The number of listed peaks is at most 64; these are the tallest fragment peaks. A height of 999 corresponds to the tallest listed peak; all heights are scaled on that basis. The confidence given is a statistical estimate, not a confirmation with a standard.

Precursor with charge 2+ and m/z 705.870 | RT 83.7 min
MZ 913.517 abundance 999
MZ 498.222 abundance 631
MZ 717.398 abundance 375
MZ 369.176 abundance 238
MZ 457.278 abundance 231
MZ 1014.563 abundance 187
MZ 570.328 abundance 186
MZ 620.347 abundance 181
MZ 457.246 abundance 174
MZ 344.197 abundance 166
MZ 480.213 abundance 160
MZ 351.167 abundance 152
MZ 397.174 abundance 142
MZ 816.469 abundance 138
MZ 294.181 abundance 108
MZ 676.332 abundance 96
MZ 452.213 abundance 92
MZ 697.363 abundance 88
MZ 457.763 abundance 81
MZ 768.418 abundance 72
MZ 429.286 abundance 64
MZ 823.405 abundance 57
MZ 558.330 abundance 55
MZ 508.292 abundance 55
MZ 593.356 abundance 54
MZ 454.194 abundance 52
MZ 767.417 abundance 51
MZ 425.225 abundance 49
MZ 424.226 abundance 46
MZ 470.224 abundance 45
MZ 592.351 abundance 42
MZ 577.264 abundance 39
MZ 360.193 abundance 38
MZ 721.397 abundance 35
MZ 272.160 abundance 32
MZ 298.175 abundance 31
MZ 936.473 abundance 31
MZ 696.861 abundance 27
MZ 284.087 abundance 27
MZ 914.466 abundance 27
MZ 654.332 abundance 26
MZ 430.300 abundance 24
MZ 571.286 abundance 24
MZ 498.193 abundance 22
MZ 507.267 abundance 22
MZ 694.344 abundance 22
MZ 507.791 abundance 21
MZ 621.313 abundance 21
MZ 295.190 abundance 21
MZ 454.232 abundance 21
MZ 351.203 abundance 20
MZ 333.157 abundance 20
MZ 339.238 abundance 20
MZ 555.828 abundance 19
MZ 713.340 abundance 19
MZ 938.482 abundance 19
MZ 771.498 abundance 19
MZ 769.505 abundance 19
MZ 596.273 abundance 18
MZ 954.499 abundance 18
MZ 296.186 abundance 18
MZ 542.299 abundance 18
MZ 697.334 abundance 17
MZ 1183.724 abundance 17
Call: (-18.01)-EDGLTPVFIYFK
Reliability: 0.75
Fragment assignments: [(272.160, "int(GLT)"), (284.087, "b3"), (294.181, "y2"), (298.175, "int(TPV)"), (344.197, "int(PVF)"), (369.176, "a4"), (397.174, "b4"), (424.226, "int(FIY)"), (457.246, "y3"), (470.224, "a5"), (480.213, "b5-H2O"), (498.222, "b5"), (507.791, "y8^2"), (570.328, "y4"), (577.264, "b6-H2O"), (620.347, "int(PVFIY)"), (676.332, "b7-H2O"), (694.344, "b7"), (696.861, "precursor-H2O^2"), (697.363, "precursor-NH3^2"), (717.398, "y5"), (767.417, "int(PVFIYF)"), (816.469, "y6"), (823.405, "b8-H2O"), (913.517, "y7"), (936.473, "b9-H2O"), (954.499, "b9"), (1014.563, "y8")]

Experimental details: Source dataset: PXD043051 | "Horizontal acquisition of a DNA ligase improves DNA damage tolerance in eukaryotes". Derived from Adineta vaga. Recorded for this sample: material: whole animal soluble protein extract. Digestion of the proteins employed trypsin. MS used: timsTOF Pro.